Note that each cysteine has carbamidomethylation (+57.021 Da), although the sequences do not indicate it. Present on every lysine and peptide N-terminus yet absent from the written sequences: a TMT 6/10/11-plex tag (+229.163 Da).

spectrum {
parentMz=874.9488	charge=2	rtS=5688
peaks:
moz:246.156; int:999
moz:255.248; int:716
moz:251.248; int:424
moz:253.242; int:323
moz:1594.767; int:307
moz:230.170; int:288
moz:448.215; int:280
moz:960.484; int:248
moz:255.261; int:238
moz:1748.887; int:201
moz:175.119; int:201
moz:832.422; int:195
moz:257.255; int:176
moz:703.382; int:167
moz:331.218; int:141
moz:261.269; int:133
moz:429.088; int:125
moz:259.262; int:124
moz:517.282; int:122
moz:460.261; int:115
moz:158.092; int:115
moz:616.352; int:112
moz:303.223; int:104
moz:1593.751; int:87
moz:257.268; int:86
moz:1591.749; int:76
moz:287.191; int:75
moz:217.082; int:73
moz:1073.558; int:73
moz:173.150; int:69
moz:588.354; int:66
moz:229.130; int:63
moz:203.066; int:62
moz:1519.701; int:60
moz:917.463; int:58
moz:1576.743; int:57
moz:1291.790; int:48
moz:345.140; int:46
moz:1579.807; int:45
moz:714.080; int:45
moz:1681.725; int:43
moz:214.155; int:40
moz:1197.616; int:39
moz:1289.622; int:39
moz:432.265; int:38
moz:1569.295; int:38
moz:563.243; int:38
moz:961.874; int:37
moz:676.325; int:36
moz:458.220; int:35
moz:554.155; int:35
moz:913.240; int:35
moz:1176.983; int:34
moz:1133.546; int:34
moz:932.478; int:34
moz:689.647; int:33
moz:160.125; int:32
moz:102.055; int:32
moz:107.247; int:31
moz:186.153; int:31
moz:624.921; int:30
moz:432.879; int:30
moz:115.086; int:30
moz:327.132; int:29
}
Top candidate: TEGVSEQLIDSDAR
Conf.: near certain
Error: +2.2 ppm
Explained intensity: 51%
From protein: Annexin (A0A3Q2CCN7)
Residues: 181-194
Species: Cyprinodon variegatus
Ion assignments:
246.156 → y2
230.170 → tag ion
448.215 → y4
960.484 → b7
1748.887 → precursor
175.119 → y1
832.422 → b6
703.382 → b5
331.218 → b1
517.282 → b3
460.261 → b2
158.092 → y1-NH3
616.352 → b4
303.223 → a1
217.082 → internal SE
1073.558 → b8
588.354 → a4
229.130 → y2-NH3
203.066 → internal DS
917.463 → y8
345.140 → internal SEQ
1289.622 → y12
432.265 → a2
563.243 → y5
676.325 → y6
1133.546 → y10
102.055 → immonium E
327.132 → internal SEQ-H2O

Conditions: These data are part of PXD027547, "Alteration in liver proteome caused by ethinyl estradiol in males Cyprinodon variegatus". Origin (species): Cyprinodon variegatus. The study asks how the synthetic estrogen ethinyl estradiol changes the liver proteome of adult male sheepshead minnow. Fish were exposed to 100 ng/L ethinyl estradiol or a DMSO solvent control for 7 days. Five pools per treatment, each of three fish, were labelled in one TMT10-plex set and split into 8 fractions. The digest was prepared with trypsin. Which instrument? LTQ Orbitrap Elite.